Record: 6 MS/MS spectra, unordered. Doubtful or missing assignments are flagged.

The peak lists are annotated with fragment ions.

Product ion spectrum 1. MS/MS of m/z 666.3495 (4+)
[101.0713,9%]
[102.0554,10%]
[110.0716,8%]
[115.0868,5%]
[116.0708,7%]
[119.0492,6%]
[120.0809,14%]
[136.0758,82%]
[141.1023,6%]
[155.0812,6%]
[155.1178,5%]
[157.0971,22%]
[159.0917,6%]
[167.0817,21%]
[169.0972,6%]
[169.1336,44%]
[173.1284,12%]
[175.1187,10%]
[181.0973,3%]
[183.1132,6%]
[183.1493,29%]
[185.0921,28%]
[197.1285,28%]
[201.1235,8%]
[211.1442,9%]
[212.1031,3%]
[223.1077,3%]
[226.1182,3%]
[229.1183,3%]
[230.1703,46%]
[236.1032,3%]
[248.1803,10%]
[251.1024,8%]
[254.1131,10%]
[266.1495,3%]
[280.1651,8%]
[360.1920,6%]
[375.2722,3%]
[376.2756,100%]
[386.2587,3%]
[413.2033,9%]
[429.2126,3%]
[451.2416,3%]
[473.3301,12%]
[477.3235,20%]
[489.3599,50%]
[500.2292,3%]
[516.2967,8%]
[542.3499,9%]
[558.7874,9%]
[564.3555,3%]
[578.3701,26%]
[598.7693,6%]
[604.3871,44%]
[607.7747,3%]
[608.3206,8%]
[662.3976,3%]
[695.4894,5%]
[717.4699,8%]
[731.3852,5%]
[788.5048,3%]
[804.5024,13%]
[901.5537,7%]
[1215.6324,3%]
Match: none found

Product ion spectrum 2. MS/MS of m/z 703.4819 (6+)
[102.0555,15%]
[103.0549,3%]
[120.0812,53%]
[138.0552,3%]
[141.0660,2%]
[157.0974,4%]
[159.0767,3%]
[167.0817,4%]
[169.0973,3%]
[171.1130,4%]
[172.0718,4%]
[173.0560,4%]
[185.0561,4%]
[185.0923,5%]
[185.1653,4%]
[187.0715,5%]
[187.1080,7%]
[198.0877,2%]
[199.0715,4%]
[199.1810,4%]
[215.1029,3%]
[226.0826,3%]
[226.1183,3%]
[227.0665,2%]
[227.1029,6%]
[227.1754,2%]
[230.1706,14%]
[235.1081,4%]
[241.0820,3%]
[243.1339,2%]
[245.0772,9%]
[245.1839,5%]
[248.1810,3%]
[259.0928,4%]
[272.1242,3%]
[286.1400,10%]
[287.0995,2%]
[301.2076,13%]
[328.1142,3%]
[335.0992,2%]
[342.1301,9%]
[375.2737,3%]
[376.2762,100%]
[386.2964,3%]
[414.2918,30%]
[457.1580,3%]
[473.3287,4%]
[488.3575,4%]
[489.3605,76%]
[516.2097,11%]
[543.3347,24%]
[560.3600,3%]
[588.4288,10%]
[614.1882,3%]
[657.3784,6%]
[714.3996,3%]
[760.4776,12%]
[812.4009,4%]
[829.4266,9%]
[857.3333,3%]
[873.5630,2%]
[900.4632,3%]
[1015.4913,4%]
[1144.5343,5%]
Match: unassigned

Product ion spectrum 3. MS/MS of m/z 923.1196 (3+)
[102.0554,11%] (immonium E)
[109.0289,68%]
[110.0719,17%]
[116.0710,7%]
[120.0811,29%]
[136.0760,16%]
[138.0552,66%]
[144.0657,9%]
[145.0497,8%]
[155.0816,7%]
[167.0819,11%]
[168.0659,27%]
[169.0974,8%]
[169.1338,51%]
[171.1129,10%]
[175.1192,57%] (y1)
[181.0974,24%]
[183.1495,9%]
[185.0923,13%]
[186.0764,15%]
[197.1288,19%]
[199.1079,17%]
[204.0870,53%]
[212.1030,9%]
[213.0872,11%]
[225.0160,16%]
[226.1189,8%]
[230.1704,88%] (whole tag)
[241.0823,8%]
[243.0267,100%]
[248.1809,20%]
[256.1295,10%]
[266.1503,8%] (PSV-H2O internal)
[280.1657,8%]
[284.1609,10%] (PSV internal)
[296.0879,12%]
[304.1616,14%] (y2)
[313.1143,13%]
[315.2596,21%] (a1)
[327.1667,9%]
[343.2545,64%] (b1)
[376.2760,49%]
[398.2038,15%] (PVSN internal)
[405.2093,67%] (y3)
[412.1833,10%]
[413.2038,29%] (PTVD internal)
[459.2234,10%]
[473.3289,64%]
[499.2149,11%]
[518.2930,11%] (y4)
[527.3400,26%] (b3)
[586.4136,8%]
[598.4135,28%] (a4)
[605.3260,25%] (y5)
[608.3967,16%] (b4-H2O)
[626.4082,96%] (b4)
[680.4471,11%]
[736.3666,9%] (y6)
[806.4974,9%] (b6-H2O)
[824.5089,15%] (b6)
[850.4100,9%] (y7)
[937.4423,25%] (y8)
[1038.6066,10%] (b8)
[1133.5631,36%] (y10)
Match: (+229.16)-LPSVPTVDS(+79.97)VSQDPVSNMSITER
Match confidence: 0.75
Other contenders: (+229.16)-LPSVPTVDSVS(+79.97)QDPVSNMSITER (0.25)
Protein: Lipopolysaccharide-responsive and beige-like anchor protein (LRBA, P50851)

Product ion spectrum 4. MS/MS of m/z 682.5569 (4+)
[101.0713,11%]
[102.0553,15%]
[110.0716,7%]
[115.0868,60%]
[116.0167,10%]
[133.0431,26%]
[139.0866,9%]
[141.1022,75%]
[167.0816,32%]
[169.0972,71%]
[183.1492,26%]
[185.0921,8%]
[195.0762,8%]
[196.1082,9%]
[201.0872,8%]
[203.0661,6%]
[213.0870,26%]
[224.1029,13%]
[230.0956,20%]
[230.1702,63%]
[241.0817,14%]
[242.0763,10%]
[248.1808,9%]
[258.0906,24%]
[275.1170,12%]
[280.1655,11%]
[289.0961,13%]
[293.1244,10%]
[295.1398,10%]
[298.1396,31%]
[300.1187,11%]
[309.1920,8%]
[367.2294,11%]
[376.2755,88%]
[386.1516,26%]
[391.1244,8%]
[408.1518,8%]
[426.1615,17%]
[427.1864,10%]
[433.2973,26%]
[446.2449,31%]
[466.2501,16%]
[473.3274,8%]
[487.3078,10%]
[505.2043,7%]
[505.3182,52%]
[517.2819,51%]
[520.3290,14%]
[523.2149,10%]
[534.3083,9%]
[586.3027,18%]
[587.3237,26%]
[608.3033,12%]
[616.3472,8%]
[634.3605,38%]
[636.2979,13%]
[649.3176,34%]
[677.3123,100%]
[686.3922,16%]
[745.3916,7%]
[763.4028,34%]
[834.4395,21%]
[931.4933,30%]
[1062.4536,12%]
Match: no peptide assigned

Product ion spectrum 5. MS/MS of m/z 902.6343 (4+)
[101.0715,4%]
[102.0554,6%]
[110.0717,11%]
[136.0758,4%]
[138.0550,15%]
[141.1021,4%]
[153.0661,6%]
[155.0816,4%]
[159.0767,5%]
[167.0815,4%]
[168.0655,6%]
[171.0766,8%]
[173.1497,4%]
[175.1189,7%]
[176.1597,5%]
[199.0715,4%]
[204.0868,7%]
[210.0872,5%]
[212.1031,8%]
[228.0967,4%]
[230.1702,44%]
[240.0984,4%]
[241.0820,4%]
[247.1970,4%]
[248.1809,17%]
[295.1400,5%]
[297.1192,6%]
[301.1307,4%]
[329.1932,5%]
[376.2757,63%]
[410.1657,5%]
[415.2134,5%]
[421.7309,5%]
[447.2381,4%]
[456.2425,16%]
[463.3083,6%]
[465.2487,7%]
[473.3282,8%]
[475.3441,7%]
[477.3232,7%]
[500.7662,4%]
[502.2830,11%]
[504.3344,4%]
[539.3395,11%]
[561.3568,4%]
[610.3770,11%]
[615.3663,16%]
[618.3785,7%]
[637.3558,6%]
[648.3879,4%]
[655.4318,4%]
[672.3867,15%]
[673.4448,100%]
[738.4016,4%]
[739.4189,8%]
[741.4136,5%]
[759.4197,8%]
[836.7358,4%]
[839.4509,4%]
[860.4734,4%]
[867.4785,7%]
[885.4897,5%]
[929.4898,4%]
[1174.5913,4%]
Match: unknown

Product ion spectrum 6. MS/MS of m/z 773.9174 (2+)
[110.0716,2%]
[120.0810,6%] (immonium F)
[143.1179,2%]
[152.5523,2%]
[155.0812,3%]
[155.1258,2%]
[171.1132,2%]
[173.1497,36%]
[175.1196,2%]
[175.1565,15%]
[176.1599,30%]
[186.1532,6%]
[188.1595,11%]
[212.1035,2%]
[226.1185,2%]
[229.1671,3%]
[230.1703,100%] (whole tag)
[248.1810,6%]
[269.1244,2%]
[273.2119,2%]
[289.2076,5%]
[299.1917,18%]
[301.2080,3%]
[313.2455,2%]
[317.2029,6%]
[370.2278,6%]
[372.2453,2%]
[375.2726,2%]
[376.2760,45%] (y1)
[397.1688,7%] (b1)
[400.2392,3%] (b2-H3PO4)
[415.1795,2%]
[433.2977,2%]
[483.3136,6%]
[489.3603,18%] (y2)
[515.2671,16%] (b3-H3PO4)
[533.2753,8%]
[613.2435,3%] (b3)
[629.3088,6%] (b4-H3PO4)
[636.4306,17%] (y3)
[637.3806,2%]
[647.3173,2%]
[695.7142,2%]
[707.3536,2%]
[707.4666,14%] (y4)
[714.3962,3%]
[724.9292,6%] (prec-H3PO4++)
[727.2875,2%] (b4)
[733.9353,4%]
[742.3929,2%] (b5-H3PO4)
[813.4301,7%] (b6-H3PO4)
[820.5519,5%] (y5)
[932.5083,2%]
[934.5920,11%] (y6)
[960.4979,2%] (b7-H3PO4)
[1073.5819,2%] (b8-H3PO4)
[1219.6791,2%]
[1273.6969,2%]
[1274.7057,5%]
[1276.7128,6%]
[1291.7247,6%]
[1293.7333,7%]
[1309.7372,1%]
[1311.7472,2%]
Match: (+229.16)-S(+79.97)TDNLAFLK(+229.16)
Match confidence: 0.90
Other contenders: (+229.16)-ST(+79.97)DNLAFLK(+229.16) (0.10)
Stretches of unproven order: T2-D3

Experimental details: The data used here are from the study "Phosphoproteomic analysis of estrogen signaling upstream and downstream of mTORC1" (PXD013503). The specimen is from Homo sapiens. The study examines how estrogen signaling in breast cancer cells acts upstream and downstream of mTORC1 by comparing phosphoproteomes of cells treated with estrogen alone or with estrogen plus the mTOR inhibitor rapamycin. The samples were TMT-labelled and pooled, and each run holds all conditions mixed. Data acquired on Q Exactive.